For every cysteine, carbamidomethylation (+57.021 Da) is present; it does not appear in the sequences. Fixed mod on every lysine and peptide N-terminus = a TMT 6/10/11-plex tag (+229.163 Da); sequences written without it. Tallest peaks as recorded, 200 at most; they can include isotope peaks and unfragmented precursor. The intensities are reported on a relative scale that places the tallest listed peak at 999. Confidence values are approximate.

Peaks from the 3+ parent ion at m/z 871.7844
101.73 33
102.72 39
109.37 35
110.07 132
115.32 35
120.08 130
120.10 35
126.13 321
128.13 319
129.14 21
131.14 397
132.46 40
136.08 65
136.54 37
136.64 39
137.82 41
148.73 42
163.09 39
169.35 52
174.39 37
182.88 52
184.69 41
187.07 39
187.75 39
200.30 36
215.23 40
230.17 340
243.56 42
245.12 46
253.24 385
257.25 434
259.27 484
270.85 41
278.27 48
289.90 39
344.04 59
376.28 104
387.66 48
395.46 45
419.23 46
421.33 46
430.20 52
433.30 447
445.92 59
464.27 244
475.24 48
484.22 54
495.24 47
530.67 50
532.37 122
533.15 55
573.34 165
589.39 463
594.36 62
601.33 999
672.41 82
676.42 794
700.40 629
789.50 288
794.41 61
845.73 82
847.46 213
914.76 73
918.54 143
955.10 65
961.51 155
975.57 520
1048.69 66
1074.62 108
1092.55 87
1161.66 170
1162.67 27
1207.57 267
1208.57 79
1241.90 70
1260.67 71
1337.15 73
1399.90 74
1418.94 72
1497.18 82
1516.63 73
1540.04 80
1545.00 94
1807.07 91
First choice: YAHVFNMDSGTSVGELSGVGK (prob. 99%)
Mods: only the fixed ones | Formula: C109[13C]8H183N27[15N]2O36S | Theoretical neutral mass: 2612.3310 Da | Precursor error: +0.1 ppm | Cleavages seen: 17 of 20 | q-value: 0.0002 | Protein match: Actin-interacting protein 1 (MGAL_10B076930, A0A8B6HDB4)
Fragment annotation: y1 376.28; y2 433.30; y3 532.37; y4 589.39; y5 676.42; y6 789.50; y7 918.54; y8 975.57; y9 1074.62; y10 1161.66; b2 464.27; b3 601.33; b4 700.40; b5 847.46; b6 961.51; b7 1092.55; b8 1207.57; a3 573.34; a4 672.41; internal GE 187.07; imm(H) 110.07; imm(F) 120.08; imm(Y) 136.08; whole tag 230.17; reporter ion 126.13; reporter ion 128.13; reporter ion 129.14; reporter ion 131.14; y10 iso1 1162.67; b8 iso1 1208.57

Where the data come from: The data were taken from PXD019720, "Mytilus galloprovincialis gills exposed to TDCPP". Biological source: Mytilus galloprovincialis. Experimental condition: run type: fraction series; material: gills; mixed conditions: control, solvent control (acetone) and TDCPP 10 µg/L at 7 and 28 days; extract: high pH reversed-phase peptide fraction; fraction: fraction 7. Enzyme: trypsin. Instrument used: LTQ Orbitrap Elite.